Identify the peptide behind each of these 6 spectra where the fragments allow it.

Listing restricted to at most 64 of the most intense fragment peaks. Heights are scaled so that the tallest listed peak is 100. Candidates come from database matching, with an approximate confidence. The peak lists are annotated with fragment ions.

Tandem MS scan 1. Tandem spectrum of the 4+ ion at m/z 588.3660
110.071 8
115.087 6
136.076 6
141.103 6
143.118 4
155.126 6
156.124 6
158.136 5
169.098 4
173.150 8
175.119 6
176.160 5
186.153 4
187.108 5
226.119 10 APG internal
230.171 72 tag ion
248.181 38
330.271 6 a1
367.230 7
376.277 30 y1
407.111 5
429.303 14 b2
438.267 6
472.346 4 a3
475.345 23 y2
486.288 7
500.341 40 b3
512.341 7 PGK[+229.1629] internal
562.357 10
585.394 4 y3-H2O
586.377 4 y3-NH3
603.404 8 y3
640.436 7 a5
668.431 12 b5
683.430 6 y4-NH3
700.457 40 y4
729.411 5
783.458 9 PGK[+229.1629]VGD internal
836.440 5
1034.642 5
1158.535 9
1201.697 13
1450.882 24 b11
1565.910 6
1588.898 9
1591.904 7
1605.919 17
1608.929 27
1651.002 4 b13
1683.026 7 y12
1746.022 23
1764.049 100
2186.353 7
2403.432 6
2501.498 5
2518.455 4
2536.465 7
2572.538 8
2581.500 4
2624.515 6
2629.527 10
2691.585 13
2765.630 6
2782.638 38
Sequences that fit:
#1 K[+229.1629]AAPAPGK[+229.1629]VGDVTPQVK[+229.1629] [moderate]
#2 [+229.1629]-KAAPAPGK[+229.1629]VGDVTPQVK[+229.1629] [very weak]
These differ only in where the modification sits.

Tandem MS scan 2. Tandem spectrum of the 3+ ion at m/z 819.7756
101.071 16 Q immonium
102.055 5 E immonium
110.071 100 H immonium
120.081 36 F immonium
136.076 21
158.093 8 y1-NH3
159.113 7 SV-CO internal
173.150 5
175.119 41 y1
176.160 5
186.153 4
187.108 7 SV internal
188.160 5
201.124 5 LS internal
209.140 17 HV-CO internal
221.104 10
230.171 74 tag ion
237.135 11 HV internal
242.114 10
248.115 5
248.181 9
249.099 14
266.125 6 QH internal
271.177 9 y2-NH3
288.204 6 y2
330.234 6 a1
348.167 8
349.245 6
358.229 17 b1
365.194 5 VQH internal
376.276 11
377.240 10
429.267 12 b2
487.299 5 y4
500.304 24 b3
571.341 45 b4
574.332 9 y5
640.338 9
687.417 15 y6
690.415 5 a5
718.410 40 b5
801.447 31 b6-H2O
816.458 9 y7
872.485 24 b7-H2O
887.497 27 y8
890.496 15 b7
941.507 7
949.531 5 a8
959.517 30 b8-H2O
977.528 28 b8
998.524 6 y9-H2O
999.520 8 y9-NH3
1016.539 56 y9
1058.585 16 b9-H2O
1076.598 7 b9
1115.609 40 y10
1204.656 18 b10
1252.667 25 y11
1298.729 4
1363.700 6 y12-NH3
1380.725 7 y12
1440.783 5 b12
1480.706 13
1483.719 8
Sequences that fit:
#1 [+229.1629]-QAAAFTASVQHVEAELSAQIR via the M+1 peak [very strong]

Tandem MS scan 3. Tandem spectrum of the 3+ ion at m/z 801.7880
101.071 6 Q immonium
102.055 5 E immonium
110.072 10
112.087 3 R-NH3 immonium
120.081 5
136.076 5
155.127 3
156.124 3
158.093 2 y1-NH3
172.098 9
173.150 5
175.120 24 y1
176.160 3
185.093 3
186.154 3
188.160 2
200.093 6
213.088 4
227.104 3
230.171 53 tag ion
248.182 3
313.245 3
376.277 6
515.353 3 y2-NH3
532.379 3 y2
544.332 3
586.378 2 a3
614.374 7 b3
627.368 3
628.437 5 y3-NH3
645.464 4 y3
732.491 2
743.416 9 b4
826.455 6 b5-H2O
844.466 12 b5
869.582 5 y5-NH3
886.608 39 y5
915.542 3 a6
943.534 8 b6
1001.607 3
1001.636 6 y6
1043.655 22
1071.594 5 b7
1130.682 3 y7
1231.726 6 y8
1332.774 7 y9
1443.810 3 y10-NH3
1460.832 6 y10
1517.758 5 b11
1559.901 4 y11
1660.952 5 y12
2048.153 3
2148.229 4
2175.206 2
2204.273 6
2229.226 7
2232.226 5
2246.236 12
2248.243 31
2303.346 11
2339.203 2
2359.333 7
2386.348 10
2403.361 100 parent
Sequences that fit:
#1 [+229.1629]-VGK[+100.0160]ETVQTTEDQILK[+229.1629]R [strong]

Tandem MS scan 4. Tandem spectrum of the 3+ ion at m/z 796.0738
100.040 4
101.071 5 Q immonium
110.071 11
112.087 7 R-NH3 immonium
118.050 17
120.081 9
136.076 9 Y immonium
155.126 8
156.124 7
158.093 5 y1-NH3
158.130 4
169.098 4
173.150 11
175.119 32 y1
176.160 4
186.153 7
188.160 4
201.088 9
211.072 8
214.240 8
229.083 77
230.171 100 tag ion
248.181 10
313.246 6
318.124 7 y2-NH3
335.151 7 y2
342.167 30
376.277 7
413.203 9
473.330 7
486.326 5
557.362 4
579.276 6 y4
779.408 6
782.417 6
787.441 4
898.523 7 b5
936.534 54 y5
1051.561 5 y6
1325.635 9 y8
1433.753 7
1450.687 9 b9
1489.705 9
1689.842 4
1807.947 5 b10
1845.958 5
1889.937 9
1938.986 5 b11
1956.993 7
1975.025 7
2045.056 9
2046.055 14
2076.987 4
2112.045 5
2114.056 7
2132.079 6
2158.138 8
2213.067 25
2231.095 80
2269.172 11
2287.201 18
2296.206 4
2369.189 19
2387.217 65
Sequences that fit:
#1 [+229.1629]-QLAQK[+100.0160]YNC[+57.0215]DK[+229.1629]MIC[+57.0215]R [moderate]

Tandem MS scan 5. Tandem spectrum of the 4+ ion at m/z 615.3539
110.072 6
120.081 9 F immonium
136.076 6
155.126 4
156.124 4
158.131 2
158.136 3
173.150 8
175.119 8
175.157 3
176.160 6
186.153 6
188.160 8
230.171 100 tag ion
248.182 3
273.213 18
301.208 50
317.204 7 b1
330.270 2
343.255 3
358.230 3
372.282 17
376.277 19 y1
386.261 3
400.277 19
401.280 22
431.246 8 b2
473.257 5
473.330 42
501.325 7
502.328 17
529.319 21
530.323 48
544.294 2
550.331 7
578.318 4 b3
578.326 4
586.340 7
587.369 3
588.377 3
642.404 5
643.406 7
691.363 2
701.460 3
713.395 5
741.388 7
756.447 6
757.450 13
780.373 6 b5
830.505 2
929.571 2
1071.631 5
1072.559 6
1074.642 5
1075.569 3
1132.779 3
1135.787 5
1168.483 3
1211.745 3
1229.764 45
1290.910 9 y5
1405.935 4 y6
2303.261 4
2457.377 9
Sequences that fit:
#1 [+229.1629]-SNFSN[+0.9840]SADDIK[+229.1629]SK[+229.1629]K[+229.1629] [strong]

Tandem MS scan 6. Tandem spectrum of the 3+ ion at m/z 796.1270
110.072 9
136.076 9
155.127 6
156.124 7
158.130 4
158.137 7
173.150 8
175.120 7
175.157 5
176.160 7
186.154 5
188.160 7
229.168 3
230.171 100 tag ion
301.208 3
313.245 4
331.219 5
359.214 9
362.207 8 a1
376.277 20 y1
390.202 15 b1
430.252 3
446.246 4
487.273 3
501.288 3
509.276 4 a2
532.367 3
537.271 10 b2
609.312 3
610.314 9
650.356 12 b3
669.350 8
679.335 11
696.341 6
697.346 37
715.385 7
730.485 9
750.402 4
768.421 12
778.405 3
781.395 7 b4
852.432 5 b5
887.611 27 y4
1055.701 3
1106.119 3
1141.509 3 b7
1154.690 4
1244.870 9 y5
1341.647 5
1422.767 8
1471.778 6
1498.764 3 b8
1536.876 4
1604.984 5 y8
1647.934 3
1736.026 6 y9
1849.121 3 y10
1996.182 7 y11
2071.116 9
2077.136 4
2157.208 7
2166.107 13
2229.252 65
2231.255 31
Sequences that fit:
#1 [+229.1629]-C[+57.0215]FLMAC[+57.0215]EK[+229.1629]PGK[+229.1629]K[+229.1629] via the M+1 peak [very strong]

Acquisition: Sampled organism(s): Homo sapiens. Proteins were digested with trypsin. MS instrument: Q Exactive HF-X. Peaks come from MaxQuant's processed lists, in which most multiply charged fragments are given as 1+.